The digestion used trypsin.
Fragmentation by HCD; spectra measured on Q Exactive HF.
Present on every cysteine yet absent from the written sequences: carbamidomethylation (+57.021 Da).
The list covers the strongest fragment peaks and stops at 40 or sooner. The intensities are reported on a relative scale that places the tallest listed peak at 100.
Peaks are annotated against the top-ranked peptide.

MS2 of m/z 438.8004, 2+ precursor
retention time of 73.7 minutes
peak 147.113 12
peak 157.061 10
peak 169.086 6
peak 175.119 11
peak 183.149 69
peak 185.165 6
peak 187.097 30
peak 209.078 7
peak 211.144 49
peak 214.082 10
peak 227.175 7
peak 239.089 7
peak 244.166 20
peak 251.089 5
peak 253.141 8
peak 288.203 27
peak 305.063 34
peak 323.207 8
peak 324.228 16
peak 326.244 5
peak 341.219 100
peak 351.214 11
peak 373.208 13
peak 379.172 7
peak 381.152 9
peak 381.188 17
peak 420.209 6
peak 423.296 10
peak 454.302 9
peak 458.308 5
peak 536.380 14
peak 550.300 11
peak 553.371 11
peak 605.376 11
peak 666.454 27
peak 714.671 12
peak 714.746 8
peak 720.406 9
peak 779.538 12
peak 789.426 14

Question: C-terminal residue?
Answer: K = lysine.

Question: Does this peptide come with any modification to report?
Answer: No reportable modification.

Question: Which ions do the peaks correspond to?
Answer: 147.113 (y1), 183.149 (a2), 211.144 (b2), 227.175 (internal LI), 244.166 (y2), 323.207 (y3-18), 324.228 (b3), 326.244 (internal LIV), 341.219 (y3), 423.296 (b4), 454.302 (y4), 536.380 (b5), 553.371 (y5), 666.454 (y6), 779.538 (y7)

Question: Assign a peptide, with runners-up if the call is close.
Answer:
1) PLIVLPPK	99%

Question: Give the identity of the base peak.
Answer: The identity of the m/z 341.219 peak is y3: the last 3 residues (PPK), charge 1+.